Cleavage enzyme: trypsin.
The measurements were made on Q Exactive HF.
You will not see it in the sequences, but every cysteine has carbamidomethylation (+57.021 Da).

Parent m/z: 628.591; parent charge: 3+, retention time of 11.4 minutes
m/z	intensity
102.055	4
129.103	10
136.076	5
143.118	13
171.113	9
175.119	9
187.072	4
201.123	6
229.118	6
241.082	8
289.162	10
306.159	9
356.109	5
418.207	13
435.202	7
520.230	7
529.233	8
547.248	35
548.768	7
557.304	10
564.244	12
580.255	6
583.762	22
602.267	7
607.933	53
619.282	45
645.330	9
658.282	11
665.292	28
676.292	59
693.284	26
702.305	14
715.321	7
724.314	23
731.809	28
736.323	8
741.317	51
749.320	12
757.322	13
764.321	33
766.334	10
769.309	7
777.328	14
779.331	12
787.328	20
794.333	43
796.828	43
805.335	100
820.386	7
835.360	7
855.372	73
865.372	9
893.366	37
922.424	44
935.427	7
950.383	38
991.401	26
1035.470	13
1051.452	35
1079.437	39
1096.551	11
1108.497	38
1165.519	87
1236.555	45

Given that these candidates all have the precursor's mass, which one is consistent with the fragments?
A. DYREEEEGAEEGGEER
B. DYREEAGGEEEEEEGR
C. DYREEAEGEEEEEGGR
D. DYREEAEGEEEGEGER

C; DYREEAEGEEEEEGGR. Per candidate, the matched b and y ions number 8 for A, 5 for B, 14 for C and 12 for D.

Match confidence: 99%
Fragment assignments: immonium E at 102.055, immonium Y at 136.076, y1 at 175.119, y3 at 289.162, y4 at 418.207, b3 at 435.202, y5-H2O at 529.233, y5 at 547.248, b4 at 564.244, y6-H2O at 658.282, a5 at 665.292, y6 at 676.292, b5 at 693.284, a6 at 736.323, b6 at 764.321, y7-H2O at 787.328, y14-H2O++ at 794.333, y7 at 805.335, a7 at 865.372, b7 at 893.366, b8 at 950.383, y9 at 991.401, b9 at 1079.437